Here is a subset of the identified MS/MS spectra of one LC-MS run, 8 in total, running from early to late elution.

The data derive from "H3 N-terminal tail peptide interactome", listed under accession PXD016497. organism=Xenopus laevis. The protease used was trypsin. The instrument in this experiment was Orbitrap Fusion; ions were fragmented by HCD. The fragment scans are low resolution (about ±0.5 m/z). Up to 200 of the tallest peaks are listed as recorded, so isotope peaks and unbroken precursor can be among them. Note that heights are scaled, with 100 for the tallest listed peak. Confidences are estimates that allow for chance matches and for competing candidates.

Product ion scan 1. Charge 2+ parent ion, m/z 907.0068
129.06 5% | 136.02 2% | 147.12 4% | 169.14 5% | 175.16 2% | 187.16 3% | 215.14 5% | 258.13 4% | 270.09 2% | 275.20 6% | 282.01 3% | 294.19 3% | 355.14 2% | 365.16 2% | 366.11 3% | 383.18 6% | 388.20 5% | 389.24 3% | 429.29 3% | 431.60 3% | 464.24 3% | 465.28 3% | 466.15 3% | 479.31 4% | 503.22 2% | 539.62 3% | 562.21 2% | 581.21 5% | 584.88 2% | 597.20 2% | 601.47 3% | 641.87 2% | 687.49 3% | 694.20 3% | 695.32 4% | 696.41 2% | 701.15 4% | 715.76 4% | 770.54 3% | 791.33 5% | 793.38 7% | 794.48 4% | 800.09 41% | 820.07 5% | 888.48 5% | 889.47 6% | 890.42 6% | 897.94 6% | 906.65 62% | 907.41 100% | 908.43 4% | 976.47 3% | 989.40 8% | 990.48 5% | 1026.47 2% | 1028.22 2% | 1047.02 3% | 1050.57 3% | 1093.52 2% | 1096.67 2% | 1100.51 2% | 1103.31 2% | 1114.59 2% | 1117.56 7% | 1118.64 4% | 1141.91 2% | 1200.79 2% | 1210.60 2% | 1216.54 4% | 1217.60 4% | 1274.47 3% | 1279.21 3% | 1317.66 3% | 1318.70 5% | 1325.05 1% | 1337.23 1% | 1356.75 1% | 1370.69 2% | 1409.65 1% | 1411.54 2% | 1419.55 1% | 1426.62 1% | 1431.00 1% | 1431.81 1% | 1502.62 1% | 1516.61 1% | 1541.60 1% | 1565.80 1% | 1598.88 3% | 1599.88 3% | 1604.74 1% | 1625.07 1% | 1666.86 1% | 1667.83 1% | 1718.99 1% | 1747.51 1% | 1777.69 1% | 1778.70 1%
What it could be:
- LTPALTVKEAQASNLEK: 99%
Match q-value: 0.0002
Neutral mass: 1811.999 Da
Ions assigned:
- y1-H2O+, 129.06
- y1+, 147.12
- a2+, 187.16
- b2+, 215.14
- y2-H2O+, 258.13
- b3-H2O+, 294.19
- a4+, 355.14
- b4-H2O+, 365.16
- b4+, 383.18
- y3+, 389.24
- y4+, 503.22
- b6+, 597.20
- b7+, 696.41
- y13++, 715.76
- y15++, 800.09
- precursor-H2O++, 897.94
- y9+, 989.40
- y9+ 13C, 990.48
- y10-NH3+, 1100.51
- y10+, 1117.56
- y10+ 13C, 1118.64
- y11+, 1216.54
- y12+, 1317.66
- y15+, 1598.88
- y15+ 13C, 1599.88
- b16+, 1666.86
- b16+ 13C, 1667.83

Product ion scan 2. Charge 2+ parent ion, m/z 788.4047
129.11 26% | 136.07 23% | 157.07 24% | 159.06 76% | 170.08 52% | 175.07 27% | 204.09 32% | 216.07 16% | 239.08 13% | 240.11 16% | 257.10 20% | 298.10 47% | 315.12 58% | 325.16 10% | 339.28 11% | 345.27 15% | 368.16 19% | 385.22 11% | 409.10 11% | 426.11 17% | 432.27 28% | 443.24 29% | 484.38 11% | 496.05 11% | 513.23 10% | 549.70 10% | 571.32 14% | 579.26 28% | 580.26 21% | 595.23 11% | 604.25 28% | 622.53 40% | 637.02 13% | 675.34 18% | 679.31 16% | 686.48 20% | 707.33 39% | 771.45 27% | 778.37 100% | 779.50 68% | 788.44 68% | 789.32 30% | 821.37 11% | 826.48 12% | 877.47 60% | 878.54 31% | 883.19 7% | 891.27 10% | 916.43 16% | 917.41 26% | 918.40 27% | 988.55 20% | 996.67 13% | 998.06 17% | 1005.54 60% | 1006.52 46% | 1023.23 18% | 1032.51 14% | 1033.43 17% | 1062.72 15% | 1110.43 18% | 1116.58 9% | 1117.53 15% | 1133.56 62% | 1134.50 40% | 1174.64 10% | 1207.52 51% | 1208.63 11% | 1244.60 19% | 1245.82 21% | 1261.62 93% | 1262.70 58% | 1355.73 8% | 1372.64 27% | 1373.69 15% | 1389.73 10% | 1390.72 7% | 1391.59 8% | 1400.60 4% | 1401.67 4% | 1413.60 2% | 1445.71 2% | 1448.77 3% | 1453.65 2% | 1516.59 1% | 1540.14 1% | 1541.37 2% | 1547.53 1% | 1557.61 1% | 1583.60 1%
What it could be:
- WQQQQVAQFSAVR: 99%
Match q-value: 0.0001
Neutral mass: 1574.795 Da
Ions assigned:
- y1-H2O+, 157.07
- y1+, 175.07
- y2-NH3+, 257.10
- b2-NH3+, 298.10
- b2+, 315.12
- y3+, 345.27
- b3-NH3+, 426.11
- y4+, 432.27
- b3+, 443.24
- b4+, 571.32
- y5+, 579.26
- y6+, 707.33
- y7+, 778.37
- y8+, 877.47
- y8+ 13C, 878.54
- y9+, 1005.54
- y9+ 13C, 1006.52
- y10-NH3+, 1116.58
- y10+, 1133.56
- y10+ 13C, 1134.50
- y11-NH3+, 1244.60
- y11+, 1261.62
- y11+ 13C, 1262.70
- y12-NH3+, 1372.64
- y12-NH3+ 13C, 1373.69
- y12+, 1389.73
- y12+ 13C, 1390.72
- b12+, 1401.67

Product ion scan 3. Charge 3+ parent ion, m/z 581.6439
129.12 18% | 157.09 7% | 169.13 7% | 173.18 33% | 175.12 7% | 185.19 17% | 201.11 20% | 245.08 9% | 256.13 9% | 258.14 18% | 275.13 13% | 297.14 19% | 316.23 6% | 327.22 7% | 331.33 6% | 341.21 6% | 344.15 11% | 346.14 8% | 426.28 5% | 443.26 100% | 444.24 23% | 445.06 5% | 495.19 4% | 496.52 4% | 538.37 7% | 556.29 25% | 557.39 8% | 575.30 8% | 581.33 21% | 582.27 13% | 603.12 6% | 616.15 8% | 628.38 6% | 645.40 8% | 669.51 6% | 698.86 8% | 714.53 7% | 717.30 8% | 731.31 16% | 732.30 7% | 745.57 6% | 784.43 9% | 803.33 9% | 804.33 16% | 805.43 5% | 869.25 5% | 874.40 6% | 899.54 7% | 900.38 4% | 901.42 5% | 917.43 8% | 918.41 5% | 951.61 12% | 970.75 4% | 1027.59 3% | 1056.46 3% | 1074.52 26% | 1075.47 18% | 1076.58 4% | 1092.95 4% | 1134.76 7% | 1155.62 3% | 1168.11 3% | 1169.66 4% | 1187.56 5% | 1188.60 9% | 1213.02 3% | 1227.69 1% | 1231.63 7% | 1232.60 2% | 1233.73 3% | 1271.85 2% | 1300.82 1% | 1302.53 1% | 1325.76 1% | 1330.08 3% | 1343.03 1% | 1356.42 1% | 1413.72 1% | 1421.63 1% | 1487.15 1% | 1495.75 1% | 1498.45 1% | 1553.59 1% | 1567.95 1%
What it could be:
- SLEKGESIDDLIPAQK: 99%
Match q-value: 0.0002
Neutral mass: 1741.910 Da
Ions assigned:
- y1-H2O+, 129.12
- a2+, 173.18
- b2+, 201.11
- y2-NH3+ or b5++, 258.14
- y2+, 275.13
- y3+, 346.14
- y4-NH3+, 426.28
- y4+, 443.26
- y4+ 13C, 444.24
- y5+, 556.29
- y5+ 13C, 557.39
- y6+, 669.51
- b7+, 731.31
- b7+ 13C, 732.30
- y7+, 784.43
- y8+, 899.54
- y8+ 13C, 900.38
- b10-H2O+, 1056.46
- b10+, 1074.52
- b10+ 13C, 1075.47
- b11+, 1187.56
- y13+, 1413.72

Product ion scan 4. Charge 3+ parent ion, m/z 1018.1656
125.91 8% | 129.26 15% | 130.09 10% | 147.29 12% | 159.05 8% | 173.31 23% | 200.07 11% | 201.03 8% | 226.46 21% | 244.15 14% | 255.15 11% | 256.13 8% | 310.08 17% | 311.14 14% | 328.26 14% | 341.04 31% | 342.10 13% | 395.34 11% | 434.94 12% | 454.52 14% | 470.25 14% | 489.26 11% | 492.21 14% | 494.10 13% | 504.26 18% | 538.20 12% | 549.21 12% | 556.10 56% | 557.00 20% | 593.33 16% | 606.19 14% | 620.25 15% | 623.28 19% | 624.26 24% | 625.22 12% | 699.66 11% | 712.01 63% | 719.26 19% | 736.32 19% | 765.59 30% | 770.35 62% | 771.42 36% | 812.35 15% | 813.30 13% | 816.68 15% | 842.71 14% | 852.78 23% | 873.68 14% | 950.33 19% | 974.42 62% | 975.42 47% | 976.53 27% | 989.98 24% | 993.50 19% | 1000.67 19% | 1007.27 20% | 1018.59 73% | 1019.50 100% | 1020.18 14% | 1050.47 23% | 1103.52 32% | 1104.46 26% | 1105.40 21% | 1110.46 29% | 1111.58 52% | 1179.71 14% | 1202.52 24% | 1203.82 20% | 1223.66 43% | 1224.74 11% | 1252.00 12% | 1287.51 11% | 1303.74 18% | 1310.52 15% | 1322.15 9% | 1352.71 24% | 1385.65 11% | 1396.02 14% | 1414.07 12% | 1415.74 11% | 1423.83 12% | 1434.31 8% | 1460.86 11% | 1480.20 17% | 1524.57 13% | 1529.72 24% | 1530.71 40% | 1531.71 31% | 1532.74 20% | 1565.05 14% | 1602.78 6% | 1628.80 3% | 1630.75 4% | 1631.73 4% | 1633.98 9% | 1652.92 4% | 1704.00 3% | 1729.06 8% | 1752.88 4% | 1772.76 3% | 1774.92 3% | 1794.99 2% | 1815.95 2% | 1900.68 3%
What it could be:
- AVSHVEFPQDIQATPETVEPAAAATESEK: 99%
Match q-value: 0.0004
Neutral mass: 3051.475 Da
Ions assigned:
- y4+, 492.21
- b5+, 494.10
- y5+, 593.33
- b6+, 623.28
- b13++, 712.01
- y15++, 765.59
- b7+, 770.35
- b7+ 13C, 771.42
- y10+, 974.42
- y11+, 1103.52
- y11+ 13C, 1104.46
- b10+, 1110.46
- y12+, 1202.52
- b11+, 1223.66
- b11+ 13C, 1224.74
- y13+, 1303.74
- y15+, 1529.72
- b15-H2O+, 1602.78
- y16+, 1630.75
- y16+ 13C, 1631.73

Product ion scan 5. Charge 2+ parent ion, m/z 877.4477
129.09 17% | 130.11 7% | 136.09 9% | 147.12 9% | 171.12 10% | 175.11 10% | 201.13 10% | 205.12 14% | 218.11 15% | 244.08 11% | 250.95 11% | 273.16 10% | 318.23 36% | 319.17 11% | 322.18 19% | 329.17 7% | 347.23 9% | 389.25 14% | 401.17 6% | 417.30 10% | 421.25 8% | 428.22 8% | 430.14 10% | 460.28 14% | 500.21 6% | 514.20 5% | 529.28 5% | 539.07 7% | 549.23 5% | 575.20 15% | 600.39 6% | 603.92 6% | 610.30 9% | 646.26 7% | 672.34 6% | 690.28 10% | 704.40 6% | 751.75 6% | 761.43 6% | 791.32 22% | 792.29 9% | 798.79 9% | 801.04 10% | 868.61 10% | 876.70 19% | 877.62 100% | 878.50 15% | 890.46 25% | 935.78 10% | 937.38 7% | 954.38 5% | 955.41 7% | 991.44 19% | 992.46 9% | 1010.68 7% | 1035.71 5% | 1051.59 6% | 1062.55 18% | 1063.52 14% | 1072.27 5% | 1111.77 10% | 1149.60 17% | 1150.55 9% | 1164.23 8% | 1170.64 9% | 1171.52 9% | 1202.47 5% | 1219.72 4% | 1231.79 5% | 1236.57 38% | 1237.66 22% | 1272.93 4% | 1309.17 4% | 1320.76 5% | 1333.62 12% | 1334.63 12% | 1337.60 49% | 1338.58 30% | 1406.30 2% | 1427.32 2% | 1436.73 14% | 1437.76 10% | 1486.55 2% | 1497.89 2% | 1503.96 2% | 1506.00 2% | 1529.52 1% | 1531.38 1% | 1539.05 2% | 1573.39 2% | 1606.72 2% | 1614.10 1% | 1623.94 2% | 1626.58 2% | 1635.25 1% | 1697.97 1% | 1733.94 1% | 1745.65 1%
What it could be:
- FGIVTSSATVTDDIEAK: 99%
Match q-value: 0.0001
Neutral mass: 1752.881 Da
Ions assigned:
- y1-H2O+, 129.09
- y1+, 147.12
- y2-NH3+, 201.13
- b2+, 205.12
- y2+, 218.11
- b3+, 318.23
- y3-H2O+, 329.17
- y3+, 347.23
- a4+, 389.25
- b4+, 417.30
- y4+, 460.28
- b5-H2O+, 500.21
- y5+ or y11++, 575.20
- y6-H2O+, 672.34
- y6+, 690.28
- y7+, 791.32
- y7+ 13C, 792.29
- precursor-H2O++, 868.61
- y8+, 890.46
- y9+, 991.44
- y9+ 13C, 992.46
- y10+, 1062.55
- y10+ 13C, 1063.52
- y11+, 1149.60
- y11+ 13C, 1150.55
- y12+, 1236.57
- y12+ 13C, 1237.66
- y13+, 1337.60
- y13+ 13C, 1338.58
- y14+, 1436.73
- y14+ 13C, 1437.76
- y16+, 1606.72

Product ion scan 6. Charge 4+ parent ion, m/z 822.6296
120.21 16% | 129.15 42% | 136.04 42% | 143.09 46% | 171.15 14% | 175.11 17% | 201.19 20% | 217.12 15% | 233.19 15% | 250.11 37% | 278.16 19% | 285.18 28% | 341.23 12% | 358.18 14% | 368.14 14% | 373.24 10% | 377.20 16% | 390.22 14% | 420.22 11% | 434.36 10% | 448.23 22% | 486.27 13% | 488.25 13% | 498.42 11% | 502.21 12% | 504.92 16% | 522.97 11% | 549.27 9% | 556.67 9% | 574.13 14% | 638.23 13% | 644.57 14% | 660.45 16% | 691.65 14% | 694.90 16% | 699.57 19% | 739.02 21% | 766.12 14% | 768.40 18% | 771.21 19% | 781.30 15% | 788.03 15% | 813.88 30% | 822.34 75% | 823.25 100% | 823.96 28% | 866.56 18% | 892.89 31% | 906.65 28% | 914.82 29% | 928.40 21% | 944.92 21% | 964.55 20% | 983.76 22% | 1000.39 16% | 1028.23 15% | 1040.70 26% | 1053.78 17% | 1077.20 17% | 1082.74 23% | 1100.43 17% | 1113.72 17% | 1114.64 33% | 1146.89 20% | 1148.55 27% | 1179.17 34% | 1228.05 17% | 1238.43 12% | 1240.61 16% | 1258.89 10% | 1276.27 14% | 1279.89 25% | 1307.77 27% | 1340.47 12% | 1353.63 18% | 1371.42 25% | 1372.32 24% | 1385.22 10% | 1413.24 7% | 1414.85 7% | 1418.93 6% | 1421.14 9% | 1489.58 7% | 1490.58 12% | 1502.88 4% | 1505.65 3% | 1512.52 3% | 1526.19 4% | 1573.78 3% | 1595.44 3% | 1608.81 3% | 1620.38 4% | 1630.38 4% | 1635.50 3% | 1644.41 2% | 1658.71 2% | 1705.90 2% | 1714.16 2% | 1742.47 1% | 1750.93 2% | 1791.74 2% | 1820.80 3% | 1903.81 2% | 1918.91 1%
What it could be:
- AVNYVGAGTVEFIM[Oxidation]DSKHNFYFMEMNTR: 98%
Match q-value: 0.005
Neutral mass: 3286.489 Da
Ions assigned:
- imm(F), 120.21
- imm(Y), 136.04
- a2+, 143.09
- b2+, 171.15
- y1+, 175.11
- b3+, 285.18
- y3-NH3+, 373.24
- y3+, 390.22
- a4+, 420.22
- b4+, 448.23
- y6+, 781.30
- y23+++, 914.82
- y7+, 928.40
- y15++, 983.76
- y16++, 1040.70
- y19++, 1228.05
- y9+, 1238.43
- y23++, 1371.42
- y24++, 1421.14
- y11+, 1489.58
- y27++, 1608.81
- b18-NH3+, 1918.91

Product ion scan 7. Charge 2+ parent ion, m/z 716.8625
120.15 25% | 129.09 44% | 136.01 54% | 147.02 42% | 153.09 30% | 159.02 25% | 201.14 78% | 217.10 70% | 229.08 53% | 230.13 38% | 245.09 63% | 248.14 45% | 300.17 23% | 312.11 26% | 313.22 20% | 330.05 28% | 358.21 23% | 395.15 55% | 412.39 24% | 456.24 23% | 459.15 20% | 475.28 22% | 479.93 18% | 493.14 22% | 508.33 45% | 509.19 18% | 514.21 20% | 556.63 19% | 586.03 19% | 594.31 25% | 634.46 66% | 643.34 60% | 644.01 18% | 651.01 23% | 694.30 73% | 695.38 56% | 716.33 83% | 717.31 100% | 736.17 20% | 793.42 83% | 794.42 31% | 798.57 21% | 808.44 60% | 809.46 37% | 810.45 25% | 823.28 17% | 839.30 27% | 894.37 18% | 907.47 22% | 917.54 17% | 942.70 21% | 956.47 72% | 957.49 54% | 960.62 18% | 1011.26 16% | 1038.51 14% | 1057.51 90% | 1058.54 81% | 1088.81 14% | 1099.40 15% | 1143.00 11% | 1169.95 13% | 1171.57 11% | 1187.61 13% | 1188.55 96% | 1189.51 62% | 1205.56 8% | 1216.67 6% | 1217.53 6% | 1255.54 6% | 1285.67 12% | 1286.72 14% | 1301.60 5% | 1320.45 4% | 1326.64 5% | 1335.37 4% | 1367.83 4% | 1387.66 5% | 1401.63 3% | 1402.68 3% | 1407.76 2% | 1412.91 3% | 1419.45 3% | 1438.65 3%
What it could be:
- FPMTYVGELFTK: 99%
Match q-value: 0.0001
Neutral mass: 1431.710 Da
Ions assigned:
- y1-H2O+, 129.09
- imm(Y), 136.01
- y1+, 147.02
- a2+, 217.10
- b2+, 245.09
- y2+, 248.14
- b3-H2O+, 358.21
- y3+, 395.15
- b4-H2O+, 459.15
- y4+, 508.33
- y4+ 13C, 509.19
- y11++, 643.34
- y6+, 694.30
- y7+, 793.42
- y7+ 13C, 794.42
- y8+, 956.47
- y8+ 13C, 957.49
- b9+, 1038.51
- y9+, 1057.51
- y10-NH3+, 1171.57
- y10+, 1188.55
- y10+ 13C, 1189.51
- y11+, 1285.67
- b11+, 1286.72

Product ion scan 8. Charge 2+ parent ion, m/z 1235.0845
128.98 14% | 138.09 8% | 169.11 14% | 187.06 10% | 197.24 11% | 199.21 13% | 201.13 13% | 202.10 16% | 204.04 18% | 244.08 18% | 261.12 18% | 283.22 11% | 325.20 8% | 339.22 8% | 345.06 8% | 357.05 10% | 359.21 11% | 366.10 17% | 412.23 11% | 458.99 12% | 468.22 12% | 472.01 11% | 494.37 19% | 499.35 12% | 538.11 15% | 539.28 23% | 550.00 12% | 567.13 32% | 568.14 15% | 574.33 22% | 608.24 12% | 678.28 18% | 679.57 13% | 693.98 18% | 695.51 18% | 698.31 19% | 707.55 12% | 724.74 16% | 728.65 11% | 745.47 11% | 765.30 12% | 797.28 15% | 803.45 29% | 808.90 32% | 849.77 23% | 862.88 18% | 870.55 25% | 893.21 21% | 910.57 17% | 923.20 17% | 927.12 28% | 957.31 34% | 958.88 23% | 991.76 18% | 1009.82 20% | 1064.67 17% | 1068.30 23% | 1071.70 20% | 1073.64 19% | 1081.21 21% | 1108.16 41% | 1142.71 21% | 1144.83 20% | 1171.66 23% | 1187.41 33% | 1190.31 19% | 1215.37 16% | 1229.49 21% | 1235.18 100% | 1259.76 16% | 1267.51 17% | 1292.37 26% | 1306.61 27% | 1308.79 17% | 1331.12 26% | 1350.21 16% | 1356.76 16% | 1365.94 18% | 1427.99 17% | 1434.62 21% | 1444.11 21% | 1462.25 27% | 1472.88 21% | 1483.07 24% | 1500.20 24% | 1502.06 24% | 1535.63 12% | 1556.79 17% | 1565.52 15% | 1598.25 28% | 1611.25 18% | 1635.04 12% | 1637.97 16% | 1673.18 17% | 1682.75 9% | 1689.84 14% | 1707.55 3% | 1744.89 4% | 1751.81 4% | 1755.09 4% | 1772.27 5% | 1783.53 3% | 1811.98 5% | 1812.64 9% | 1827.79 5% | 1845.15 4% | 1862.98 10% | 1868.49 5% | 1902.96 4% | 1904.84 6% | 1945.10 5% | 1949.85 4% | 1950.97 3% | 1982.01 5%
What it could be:
- [Gln->pyro-Glu]-QVIDQMVIDEELVGDGHNYSPK: 90%
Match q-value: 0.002
Neutral mass: 2468.154 Da
Ions assigned:
- y2+, 244.08
- y4+, 494.37
- b5+, 567.13
- b5+ 13C, 568.14
- y5+, 608.24
- b6+, 698.31
- y6+, 745.47
- b7+, 797.28
- b8+, 910.57
- y10+ or y19++, 1073.64
- b16-NH3+, 1707.55
- y17+, 1902.96